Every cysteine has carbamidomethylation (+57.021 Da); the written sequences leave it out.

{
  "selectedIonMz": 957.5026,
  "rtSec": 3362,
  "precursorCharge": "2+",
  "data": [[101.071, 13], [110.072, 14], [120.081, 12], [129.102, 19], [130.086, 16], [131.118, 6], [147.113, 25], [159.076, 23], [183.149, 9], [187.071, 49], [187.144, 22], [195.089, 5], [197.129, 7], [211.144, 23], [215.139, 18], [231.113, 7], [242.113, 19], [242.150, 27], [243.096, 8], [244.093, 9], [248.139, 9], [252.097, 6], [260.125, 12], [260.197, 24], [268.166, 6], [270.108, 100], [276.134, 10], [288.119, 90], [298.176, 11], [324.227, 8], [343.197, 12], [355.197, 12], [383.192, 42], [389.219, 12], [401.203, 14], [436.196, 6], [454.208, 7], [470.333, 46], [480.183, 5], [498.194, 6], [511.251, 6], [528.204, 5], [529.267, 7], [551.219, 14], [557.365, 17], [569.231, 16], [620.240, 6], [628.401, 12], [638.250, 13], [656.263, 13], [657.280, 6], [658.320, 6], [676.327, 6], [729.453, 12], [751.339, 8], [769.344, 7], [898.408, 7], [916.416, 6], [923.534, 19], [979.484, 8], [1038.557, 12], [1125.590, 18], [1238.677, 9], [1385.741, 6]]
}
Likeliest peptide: DATLQFLSDGHTASPLIK
Posterior probability: 0.99
Alternative assignments: nothing close
Modified residues: none
Elemental formula: C85H136N22O28
Calculated monoisotopic mass: 1912.9894 Da
Matched intensity: 79%
Cleavages seen: 14 of 17
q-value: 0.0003
Taxon: Drosophila melanogaster
Peaks accounted for: 147.113 is y1, 260.197 is y2, 470.333 is y4, 557.365 is y5, 628.401 is y6, 729.453 is y7, 923.534 is y9, 1038.557 is y10, 1125.590 is y11, 1238.677 is y12, 1385.741 is y13, 187.071 is b2, 288.119 is b3, 401.203 is b4, 676.327 is b6, 129.102 is y1-H2O, 130.086 is y1-NH3, 270.108 is b3-H2O, 383.192 is b4-H2O, 511.251 is b5-H2O, 658.320 is b6-H2O, 159.076 is a2, 260.125 is a3, 183.149 is int PL-CO, 187.144 is int TL-CO, 195.089 is int GH, 197.129 is int TL-H2O, 211.144 is int PL, 215.139 is int TL, 242.150 is int LQ, 248.139 is int QF-CO, 276.134 is int QF, 298.176 is int SPL, 324.227 is int PLI, 343.197 is int TLQ, 389.219 is int LQF, 101.071 is Q immonium, 110.072 is H immonium, 120.081 is F immonium

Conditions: Material from Drosophila melanogaster was analysed. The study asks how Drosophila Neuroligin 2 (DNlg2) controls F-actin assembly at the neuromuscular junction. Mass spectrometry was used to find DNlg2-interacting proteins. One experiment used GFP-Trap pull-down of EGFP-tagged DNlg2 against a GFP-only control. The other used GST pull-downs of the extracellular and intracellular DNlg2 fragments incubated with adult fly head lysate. Experimental condition: extract: affinity pull-down. Proteins were digested with trypsin. Measured on Q Exactive (HCD).